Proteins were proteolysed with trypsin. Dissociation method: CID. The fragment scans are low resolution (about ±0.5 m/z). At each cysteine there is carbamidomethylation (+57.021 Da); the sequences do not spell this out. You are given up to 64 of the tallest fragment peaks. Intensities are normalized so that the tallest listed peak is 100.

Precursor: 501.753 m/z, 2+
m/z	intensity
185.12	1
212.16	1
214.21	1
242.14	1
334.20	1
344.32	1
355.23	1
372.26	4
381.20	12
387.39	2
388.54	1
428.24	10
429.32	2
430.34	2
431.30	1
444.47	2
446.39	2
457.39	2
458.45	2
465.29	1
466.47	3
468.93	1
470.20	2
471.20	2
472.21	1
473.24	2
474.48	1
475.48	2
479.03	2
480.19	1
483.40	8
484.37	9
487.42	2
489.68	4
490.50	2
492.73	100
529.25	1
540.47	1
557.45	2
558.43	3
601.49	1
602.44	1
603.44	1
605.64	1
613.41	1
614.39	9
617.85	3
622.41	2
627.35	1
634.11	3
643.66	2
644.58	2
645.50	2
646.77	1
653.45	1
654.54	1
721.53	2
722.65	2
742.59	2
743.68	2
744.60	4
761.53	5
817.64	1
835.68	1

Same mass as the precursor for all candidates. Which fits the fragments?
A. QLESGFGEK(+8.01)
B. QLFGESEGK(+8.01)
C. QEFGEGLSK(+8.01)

B = QLFGESEGK(+8.01).

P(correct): 98%
Peak labels:
- precursor-H2O(2+), 492.73
- y7(2+), 381.20
- y4 or b4-H2O, 428.24
- y6, 614.39
- y7, 761.53
- y7-NH3, 744.60
- b5-NH3, 558.43
- b6-NH3, 645.50
- b4, 446.39